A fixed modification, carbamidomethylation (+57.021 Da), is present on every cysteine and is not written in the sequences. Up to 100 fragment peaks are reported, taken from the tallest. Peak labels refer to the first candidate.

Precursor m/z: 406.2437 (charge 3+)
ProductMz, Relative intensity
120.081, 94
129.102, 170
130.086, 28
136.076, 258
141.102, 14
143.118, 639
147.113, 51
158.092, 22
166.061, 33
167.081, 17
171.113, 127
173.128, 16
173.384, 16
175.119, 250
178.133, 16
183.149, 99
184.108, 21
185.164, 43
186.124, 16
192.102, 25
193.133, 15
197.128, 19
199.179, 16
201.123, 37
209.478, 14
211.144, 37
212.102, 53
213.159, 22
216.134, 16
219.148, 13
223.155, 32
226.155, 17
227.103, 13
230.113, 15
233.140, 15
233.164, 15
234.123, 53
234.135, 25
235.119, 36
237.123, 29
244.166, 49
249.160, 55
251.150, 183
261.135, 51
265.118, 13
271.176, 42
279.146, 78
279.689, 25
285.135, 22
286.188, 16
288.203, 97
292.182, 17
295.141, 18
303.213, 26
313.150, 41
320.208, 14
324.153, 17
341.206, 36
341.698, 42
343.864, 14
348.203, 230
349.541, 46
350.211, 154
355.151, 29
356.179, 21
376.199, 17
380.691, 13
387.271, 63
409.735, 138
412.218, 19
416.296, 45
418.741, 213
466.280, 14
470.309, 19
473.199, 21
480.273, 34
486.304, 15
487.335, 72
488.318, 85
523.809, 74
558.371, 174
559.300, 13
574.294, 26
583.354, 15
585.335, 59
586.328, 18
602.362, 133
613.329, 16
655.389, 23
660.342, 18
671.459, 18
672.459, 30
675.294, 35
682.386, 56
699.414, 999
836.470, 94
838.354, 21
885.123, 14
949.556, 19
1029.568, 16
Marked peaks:
175.12 → y1 +R
288.20 → y2 +L
387.27 → y3 +V
488.32 → y4 +T
602.36 → y5 +N
699.41 → y6 +P
350.21 → y6++
836.47 → y7 +H
418.74 → y7++
949.56 → y8 +L
523.81 → y9++ +P
349.54 → y9+++
171.11 → b2 +AV
158.09 → y1-NH3
271.18 → y2-NH3
470.31 → y4-H2O
585.34 → y5-NH3
682.39 → y6-NH3
341.21 → y6-H2O++
341.70 → y6-NH3++
409.74 → y7-H2O++
466.28 → y8-H2O++
143.12 → a2
173.13 → int(TV-CO)
183.15 → int(PL-CO)
184.11 → int(PN-CO)
185.16 → int(VL-CO)
197.13 → int(VP)
201.12 → int(TV)
211.14 → int(PL)
212.10 → int(PN)
213.16 → int(VL)
223.16 → int(LH-CO)
235.12 → int(HP)
251.15 → int(LH)
295.14 → int(PNT-H2O)
313.15 → int(PNT)
348.20 → int(PLH)
412.22 → int(PNTV)
559.30 → int(PLHPN)
660.34 → int(PLHPNT)
Rank 1: AVPLHPNTVLR
Estimated probability: 99%
Also possible: none found
Modifications: none
Elemental formula: C55H93N17O14
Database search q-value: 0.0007
Neutral mass: 1215.709 Da
Order not fixed by the main ion series: A1-V2

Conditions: Experimental condition: organism: human gut microbiota; material: fecal microbes (stool). Digestion enzyme: trypsin. MS2 spectra: HCD, acquired on Orbitrap Fusion.